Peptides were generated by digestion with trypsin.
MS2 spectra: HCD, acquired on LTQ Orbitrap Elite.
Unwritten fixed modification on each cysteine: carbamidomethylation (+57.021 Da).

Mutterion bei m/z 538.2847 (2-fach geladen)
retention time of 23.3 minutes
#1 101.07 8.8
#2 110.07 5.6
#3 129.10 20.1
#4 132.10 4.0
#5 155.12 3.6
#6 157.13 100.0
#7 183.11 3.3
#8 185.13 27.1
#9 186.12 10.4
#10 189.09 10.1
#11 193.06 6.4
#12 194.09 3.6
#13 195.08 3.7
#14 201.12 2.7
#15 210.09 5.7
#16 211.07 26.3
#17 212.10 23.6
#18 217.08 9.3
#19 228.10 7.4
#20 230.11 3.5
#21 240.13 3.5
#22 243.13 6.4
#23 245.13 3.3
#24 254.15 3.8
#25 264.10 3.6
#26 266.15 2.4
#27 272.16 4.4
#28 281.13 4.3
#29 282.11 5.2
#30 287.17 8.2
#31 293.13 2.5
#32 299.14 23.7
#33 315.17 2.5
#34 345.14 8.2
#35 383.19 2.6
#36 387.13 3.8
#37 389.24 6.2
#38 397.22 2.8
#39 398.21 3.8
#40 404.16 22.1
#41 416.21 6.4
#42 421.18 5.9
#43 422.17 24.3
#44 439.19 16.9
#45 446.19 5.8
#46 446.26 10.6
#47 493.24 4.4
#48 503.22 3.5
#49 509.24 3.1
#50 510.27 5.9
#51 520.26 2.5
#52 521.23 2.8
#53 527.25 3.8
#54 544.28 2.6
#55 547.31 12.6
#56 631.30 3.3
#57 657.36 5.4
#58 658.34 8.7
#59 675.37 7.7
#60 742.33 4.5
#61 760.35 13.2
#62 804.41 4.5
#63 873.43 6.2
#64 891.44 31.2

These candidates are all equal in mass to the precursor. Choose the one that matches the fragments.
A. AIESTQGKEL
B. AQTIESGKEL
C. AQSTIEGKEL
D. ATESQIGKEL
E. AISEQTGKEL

E, which is AISEQTGKEL. Per candidate, the matched b and y ions number 6 for A, 3 for B, 3 for C, 3 for D and 9 for E.

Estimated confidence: 99%
Peak annotations:
101.07 → imm Q
132.10 → y1+
157.13 → a2+
185.13 → b2+
243.13 → y2-H2O+
254.15 → b3-H2O+
272.16 → b3+
287.17 → int TGK
315.17 → int GKE
345.14 → int SEQ
383.19 → b4-H2O+
389.24 → y3+
416.21 → int TGKE
446.26 → y4+
547.31 → y5+
657.36 → y6-H2O+
658.34 → y6-NH3+
675.37 → y6+
804.41 → y7+
873.43 → y8-H2O+
891.44 → y8+